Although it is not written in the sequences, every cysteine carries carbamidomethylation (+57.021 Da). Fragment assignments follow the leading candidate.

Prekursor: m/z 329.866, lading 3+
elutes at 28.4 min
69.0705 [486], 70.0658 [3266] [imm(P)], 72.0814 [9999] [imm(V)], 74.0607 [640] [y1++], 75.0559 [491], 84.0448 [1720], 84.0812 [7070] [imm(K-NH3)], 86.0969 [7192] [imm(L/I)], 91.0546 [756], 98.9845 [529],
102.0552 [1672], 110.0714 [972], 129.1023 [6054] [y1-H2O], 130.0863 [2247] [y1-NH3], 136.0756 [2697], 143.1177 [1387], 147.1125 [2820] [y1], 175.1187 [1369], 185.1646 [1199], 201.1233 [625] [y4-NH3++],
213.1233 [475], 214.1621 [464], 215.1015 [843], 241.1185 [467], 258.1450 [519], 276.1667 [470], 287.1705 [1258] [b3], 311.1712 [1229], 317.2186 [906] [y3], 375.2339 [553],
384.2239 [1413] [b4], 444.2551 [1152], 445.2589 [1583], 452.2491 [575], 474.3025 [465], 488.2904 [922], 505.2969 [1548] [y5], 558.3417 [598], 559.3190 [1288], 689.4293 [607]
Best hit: KSAPVSTGIK [near certain]
Modifications: none
Formula: C43H78N12O14
Share of listed intensity explained: 64%
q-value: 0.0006
Stretches of unproven order: K1-A3, S6-T7, G8-I9

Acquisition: Proteins were proteolysed with trypsin. Spectrometer: Q Exactive Plus.